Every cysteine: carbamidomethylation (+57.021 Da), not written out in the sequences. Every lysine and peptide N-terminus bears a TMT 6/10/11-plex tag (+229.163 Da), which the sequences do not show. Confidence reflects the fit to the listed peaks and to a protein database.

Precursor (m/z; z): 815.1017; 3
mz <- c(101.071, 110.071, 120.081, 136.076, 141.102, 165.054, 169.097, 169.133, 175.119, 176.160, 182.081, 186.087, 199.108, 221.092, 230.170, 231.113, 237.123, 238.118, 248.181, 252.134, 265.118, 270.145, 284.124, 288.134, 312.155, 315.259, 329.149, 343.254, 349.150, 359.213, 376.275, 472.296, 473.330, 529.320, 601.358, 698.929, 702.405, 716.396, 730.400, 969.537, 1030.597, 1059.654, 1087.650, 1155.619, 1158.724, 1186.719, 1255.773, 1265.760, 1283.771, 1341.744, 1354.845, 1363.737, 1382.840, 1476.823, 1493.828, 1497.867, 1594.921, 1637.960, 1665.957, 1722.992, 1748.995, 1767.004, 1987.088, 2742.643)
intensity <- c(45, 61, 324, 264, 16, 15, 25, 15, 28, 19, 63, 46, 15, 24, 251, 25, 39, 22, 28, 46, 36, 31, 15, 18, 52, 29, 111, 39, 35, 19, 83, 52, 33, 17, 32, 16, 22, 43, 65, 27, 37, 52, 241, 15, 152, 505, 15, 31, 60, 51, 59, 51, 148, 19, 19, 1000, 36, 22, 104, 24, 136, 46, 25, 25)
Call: IEGSNKVPVDPATYGQFY
Conf.: 0.99
PTMs: only the fixed ones
Molecular formula: C107[13C]8H173N23[15N]2O33
Theoretical neutral mass: 2442.2837 Da
Precursor error: -0.2 ppm
From protein: Gelsolin (GSN, P06396)
Location: 452-469
Precursor neutral mass: 2442.283 Da
Peak annotations: y1 at 182.081, y2 at 329.149, b1 at 343.254, b2 at 472.296, b3 at 529.320, b5 at 730.400, b6 at 1087.650, b7 at 1186.719, b8 at 1283.771, b9 at 1382.840, b10 at 1497.867, b11 at 1594.921, b12 at 1665.957, b13 at 1767.004, b15 at 1987.088, b8-18 at 1265.760, b13-18 at 1748.995, a1 at 315.259, a6 at 1059.654, a7 at 1158.724, a8 at 1255.773, a9 at 1354.845, a12 at 1637.960, internal PA-28 at 141.102, internal PA at 169.097, internal GQ at 186.087, internal YG at 221.092, internal TY-28 at 237.123, internal PAT-18 at 252.134, internal TY at 265.118, internal PAT at 270.145, internal DPA at 284.124, internal PVD at 312.155, internal YGQ at 349.150, imm. Q at 101.071, imm. F at 120.081, imm. Y at 136.076, cleaved tag at 230.170

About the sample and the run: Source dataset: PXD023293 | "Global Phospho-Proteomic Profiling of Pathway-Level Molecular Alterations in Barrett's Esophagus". Source organism: Homo sapiens. Biopsies lysed in 8 M urea, homogenized, reduced/alkylated, trypsin digested, TMT-11plex labelled and pooled; offline reverse-phase fractionation (discovery cohort); TiO2 phosphopeptide enrichment; Easy nLC 1200 nanoflow LC on Q Exactive HF-X, HCD; MaxQuant search. Recorded for this sample: material: esophageal biopsy; multiplexed: Barrett's esophagus, paired adjacent normal and non-Barrett's control biopsies. The proteins were cleaved with trypsin. The peptides were measured on Q Exactive HF-X. Where isotope peaks gave a fragment's charge, it was converted to its singly charged m/z.